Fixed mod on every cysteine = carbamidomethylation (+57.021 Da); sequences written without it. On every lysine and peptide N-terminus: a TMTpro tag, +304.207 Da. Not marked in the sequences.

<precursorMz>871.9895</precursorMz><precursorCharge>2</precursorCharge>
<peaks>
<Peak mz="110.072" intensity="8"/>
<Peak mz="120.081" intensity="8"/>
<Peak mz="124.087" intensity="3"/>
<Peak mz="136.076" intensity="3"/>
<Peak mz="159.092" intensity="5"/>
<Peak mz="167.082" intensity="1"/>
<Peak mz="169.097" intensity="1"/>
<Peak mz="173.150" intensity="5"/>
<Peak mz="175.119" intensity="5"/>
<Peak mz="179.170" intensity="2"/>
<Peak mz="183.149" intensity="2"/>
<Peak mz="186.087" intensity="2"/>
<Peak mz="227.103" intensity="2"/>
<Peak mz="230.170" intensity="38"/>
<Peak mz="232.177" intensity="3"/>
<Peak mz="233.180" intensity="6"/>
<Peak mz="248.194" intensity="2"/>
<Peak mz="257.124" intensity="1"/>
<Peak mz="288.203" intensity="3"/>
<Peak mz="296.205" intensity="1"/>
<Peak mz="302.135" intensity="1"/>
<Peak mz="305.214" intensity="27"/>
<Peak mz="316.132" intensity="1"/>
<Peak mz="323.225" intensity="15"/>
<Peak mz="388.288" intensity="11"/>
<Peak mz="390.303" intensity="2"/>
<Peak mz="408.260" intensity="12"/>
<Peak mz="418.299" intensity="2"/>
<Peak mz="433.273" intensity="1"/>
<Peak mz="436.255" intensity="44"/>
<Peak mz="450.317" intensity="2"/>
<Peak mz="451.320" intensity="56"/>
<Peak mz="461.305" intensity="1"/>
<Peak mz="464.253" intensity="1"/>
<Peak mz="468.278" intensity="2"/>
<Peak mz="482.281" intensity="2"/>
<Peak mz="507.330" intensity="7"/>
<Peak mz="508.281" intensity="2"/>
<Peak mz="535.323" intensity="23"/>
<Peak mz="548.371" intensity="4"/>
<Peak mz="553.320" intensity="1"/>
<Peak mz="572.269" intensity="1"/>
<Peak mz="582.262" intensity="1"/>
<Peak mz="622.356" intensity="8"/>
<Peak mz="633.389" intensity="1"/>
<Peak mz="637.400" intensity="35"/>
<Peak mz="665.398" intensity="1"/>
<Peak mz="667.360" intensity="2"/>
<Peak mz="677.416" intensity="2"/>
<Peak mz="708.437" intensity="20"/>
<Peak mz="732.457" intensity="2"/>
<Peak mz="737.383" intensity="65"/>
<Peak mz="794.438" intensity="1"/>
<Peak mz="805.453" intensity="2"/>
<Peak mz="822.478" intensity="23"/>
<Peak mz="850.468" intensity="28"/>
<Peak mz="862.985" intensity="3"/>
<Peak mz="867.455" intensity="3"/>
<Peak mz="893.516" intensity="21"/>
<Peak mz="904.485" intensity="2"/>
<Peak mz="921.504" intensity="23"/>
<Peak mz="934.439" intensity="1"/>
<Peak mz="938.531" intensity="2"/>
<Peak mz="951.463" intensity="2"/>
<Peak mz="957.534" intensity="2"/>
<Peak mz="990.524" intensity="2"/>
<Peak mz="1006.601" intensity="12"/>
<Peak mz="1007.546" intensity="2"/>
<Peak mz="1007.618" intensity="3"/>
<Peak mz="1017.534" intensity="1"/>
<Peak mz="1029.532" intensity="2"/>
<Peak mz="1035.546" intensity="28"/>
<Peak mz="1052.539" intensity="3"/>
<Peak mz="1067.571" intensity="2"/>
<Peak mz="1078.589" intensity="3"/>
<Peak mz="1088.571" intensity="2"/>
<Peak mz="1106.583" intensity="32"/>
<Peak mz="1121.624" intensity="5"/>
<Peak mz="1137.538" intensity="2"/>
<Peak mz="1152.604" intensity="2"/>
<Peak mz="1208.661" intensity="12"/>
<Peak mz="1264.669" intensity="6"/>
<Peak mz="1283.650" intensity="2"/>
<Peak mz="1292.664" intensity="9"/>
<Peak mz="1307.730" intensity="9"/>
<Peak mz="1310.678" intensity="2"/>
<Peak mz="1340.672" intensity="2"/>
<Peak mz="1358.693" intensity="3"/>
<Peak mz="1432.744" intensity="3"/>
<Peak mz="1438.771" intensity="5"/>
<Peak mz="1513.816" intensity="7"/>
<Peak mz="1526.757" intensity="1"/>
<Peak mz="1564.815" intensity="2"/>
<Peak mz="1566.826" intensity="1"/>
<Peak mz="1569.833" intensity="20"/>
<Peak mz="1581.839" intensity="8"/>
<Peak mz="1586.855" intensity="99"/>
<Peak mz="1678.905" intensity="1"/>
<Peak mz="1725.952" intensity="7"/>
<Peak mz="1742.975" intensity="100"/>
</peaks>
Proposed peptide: MVSDIANAWK (near certain)
Chemical formula: C66[13C]14H129N15[15N]4O21S
Calculated mass: 1741.9682 Da
Mass error: -2.2 ppm
Backbone bonds with an ion: 9 of 9
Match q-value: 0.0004
Measured neutral mass: 1741.964 Da
Matched peaks: 159.092 = imm(W); 186.087 = internal AN; 257.124 = internal ANA; 302.135 = internal VSD; 305.214 = intact tag; 408.260 = a1; 436.255 = b1; 451.320 = y1; 507.330 = a2; 535.323 = b2; 622.356 = b3; 637.400 = y2; 708.437 = y3; 737.383 = b4; 805.453 = y4-NH3; 822.478 = y4; 850.468 = b5; 862.985 = prec-H2O^2+; 893.516 = y5; 921.504 = b6; 1006.601 = y6; 1007.546 = a7; 1017.534 = b7-H2O; 1035.546 = b7; 1078.589 = a8; 1088.571 = b8-H2O; 1106.583 = b8; 1121.624 = y7; 1208.661 = y8; 1264.669 = a9; 1292.664 = b9; 1307.730 = y9; 1742.975 = prec

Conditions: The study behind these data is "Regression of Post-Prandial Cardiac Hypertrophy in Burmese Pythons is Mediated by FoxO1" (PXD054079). In terms of species, the sample is from Python bivittatus. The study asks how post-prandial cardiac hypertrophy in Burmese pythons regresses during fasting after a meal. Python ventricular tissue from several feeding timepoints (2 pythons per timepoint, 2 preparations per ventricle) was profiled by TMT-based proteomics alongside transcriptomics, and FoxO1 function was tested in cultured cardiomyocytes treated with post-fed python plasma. Digestion was done with trypsin. Data were collected on Q Exactive HF-X. These are deconvoluted peaks, so an ion of higher charge, the precursor included, can appear at its 1+ m/z.